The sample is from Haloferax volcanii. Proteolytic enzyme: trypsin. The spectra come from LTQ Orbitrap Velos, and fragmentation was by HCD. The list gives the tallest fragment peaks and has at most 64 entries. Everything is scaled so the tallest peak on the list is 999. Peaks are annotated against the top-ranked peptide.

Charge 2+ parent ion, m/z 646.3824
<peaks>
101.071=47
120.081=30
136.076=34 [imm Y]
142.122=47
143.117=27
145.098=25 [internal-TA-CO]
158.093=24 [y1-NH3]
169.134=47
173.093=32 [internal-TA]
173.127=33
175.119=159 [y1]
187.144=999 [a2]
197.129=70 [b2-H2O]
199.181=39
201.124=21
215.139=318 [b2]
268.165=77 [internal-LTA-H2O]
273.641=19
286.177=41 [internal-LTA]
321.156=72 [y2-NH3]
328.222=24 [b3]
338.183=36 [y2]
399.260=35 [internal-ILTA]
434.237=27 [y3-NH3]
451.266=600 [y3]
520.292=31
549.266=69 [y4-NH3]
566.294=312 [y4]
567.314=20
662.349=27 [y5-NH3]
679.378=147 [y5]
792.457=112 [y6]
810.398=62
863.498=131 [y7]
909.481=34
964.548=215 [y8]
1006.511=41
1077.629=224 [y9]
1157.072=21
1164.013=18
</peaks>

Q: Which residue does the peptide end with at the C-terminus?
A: Arginine, R.

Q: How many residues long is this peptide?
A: 11 amino acid residues.

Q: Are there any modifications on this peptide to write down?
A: Yes; deamidation on N8.

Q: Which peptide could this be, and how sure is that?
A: TILTALIN(deam)LYR, probability 0.99

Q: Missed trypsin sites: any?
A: There are none.